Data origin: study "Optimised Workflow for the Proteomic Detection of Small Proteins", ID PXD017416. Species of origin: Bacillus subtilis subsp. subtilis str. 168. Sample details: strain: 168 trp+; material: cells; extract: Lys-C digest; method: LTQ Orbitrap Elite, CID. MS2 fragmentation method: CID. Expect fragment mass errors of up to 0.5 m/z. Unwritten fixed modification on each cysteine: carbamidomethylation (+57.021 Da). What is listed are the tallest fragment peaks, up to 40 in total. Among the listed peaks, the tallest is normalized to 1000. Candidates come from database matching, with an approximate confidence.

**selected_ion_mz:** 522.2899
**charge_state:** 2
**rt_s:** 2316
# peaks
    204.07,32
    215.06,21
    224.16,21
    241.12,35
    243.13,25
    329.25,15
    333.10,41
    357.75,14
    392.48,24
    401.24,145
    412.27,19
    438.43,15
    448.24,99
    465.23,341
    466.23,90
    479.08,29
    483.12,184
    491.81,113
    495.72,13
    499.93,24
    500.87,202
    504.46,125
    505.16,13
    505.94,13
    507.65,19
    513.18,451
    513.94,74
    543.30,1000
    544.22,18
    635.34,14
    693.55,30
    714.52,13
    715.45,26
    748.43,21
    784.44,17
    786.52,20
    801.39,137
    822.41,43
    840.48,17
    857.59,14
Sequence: EISK(carb)PIEGK (highly likely)
Intensity explained: 59%; Backbone bonds with an ion: 4 of 8; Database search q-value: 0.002; Order not shown by the fragments: E1-I2, S3-K4, P5-I6, G8-K9
Ions assigned:
y2 204.07
a2 215.06
b2 243.13
y3 333.10
y7++ 401.24
b4-H2O 483.12
p-H2O++ 513.18
y5 543.30
y5 isotope 544.22
y7 801.39
b7-H2O 822.41